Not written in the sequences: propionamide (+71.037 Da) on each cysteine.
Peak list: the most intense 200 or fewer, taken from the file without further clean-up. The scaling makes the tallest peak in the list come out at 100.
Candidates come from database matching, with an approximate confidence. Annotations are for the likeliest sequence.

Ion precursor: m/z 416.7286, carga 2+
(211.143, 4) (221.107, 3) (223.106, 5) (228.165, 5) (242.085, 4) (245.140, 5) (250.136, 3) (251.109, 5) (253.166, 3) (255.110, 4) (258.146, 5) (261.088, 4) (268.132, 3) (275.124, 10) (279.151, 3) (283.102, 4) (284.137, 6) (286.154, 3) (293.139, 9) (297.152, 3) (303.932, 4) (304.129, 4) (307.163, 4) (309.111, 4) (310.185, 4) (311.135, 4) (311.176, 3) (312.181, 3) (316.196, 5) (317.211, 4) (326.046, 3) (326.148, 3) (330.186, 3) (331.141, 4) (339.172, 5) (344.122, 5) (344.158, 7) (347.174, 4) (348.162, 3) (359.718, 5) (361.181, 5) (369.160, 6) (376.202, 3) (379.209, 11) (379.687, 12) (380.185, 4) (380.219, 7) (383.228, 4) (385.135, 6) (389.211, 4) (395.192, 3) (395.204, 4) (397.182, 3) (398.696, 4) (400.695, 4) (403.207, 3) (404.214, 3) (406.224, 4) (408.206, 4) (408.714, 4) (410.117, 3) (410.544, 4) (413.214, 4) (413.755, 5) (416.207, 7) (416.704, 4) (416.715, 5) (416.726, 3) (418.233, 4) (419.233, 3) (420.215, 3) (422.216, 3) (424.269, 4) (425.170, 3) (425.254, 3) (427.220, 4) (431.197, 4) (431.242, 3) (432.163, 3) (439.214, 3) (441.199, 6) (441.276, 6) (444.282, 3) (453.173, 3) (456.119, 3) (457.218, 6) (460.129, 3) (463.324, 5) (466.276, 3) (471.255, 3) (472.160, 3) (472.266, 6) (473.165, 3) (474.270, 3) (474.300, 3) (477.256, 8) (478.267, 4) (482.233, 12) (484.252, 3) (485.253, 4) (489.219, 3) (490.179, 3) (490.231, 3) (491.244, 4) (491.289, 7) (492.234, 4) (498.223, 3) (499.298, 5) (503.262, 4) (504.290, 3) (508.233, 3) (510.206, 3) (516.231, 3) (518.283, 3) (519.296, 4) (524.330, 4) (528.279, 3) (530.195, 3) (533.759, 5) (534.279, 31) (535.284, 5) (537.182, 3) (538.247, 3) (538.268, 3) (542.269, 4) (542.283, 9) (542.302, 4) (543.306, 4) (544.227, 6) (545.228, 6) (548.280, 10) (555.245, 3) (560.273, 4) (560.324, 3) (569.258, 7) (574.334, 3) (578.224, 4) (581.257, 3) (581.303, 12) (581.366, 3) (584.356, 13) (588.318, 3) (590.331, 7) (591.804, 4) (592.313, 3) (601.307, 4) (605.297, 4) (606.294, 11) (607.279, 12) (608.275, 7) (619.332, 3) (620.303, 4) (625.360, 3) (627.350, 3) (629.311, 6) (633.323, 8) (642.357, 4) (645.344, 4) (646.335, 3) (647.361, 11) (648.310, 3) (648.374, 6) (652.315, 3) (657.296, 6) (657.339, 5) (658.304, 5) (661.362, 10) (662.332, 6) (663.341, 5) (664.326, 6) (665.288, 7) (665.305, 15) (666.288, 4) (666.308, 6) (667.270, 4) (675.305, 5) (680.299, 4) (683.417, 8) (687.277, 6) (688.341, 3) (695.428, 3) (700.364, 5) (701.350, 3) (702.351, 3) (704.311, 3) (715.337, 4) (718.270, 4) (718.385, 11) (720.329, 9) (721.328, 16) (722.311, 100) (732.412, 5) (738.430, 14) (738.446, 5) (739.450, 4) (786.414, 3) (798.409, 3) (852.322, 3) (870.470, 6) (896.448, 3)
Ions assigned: 293.139 -> y2; 406.224 -> y3; 477.256 -> y4; 534.279 -> y5; 647.361 -> y6; 718.385 -> y7; 275.124 -> y2-18; 339.172 -> b4-17; 330.186 -> b7-18^2; 408.206 -> parent-17^2; 416.726 -> parent^2; 535.284 -> y5 isotope
Candidate sequences:
1. NALGAIHH | 90%
Elemental formula: C36H57N13O10
Cleavages seen: 6 of 7
Protein match: Neuronal cell adhesion molecule (NRCAM, Q92823)
Location: 344-351
Taxon: Homo sapiens
Observed mass: 831.443 Da
Termini: one end was not made by the enzyme
Residues whose order the peaks leave open: none

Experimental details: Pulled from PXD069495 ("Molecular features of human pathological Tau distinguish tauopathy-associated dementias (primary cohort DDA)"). The sample originates from Homo sapiens. Sample conditions: material: cerebral cortex; clinical group: chronic traumatic encephalopathy; extract: sarkosyl-insoluble fraction. The proteins had been digested by trypsin. Mass spectrometer used: timsTOF Pro.